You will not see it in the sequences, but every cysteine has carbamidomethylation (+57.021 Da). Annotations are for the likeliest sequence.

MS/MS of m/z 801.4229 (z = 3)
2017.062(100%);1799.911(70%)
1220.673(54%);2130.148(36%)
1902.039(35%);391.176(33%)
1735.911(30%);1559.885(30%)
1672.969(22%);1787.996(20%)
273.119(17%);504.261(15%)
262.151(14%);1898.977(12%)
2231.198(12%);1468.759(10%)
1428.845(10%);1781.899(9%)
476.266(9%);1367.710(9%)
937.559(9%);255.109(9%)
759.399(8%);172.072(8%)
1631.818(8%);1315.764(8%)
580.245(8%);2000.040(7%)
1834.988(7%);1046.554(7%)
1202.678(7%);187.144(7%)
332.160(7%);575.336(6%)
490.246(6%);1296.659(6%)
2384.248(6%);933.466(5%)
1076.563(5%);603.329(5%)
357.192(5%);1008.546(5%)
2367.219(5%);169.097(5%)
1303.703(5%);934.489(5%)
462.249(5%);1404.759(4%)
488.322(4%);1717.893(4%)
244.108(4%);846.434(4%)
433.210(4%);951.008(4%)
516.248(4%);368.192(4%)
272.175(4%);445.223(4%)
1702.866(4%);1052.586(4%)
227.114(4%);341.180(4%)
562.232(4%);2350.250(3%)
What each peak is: 488.32 is y4 | 937.56 is y8 | 1052.59 is y9 | 1220.67 is y11 | 1367.71 is y12 | 1468.76 is y13 | 1631.82 is y14 | 1702.87 is y15 | 1799.91 is y16 | 1898.98 is y17 | 391.18 is b3 | 504.26 is b4 | 603.33 is b5 | 934.49 is b8 | 1404.76 is y13-CH4SO | 1735.91 is y16-CH4SO | 1781.90 is y16-H2O | 1834.99 is y17-CH4SO | 476.27 is a4 | 575.34 is a5 | 332.16 is int. PAY | 357.19 is int. GWI | 433.21 is int. PAYT | 580.25 is int. PAYTM(ox)
Interpretation: FGWIVPAYTM(ox)PADAQHITVLR
ID confidence: 90%
Mods: oxidation on M10 | Matched intensity: 42% | Bonds covered: 11 of 20 | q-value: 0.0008 | Order taken from the database: F1-W3, P11-A12, A14-I17, T18-R21

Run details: The sample is from Arabidopsis thaliana. Recorded for this sample: strain: Col-0; material: root; treatment: biotin 150 µM, 1 h; extract: streptavidin pull-down of biotinylated proteins. The proteins had been digested by trypsin. These spectra were measured on Q Exactive HF. Fragment peaks have been charge-reduced to 1+ wherever their charge could be determined.